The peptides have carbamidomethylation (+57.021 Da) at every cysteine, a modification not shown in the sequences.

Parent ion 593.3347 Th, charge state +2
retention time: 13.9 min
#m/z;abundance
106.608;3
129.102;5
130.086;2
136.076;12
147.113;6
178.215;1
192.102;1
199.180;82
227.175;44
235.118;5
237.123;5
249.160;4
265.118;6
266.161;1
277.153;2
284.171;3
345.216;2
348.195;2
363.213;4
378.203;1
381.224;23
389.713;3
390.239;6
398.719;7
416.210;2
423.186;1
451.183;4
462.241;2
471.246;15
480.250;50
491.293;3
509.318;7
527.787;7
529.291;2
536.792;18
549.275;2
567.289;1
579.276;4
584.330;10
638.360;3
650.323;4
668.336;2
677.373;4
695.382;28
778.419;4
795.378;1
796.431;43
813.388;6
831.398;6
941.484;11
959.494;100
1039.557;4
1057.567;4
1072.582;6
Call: IIYTGEKPHK [0.99]
Modifications: none
Molecular formula: C55H88N14O15
Error: -0.4 ppm
Intensity explained: 92%
Backbone bonds with an ion: 9 of 9
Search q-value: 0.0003
Observed mass: 1184.655 Da
Order not fixed by the main ion series: none
Peak annotations: 959.49 = y8 | 199.18 = a2 | 480.25 = y8++ | 227.18 = b2 | 796.43 = y7 | 695.38 = y6 | 381.22 = y3 | 536.79 = y9++ | 471.25 = y8-H2O++ | 136.08 = Y immonium | 941.48 = y8-H2O | 584.33 = prec-H2O++ | 509.32 = y4 | 527.79 = y9-H2O++ | 398.72 = y7++ | 1072.58 = y9 | 265.12 = YT internal | 390.24 = b3 | 147.11 = y1 | 237.12 = YT-CO internal | 129.10 = y1-H2O | 235.12 = PH internal | 451.18 = YTGE internal | 363.21 = y3-H2O | 778.42 = y7-H2O | 1039.56 = b9 | 249.16 = IY-CO internal | 389.71 = y7-H2O++ | 284.17 = y2 | 638.36 = y5 | 130.09 = y1-NH3 | 416.21 = TGEK internal | 277.15 = IY internal | 348.20 = y6++ | 378.20 = IYT internal | 266.16 = y2-H2O

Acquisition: Recorded for this sample: run type: standard; material: synthetic tryptic peptide pool. Fragment spectra were generated by HCD and measured on Orbitrap Fusion ETD. Origin: chemical peptide synthesis.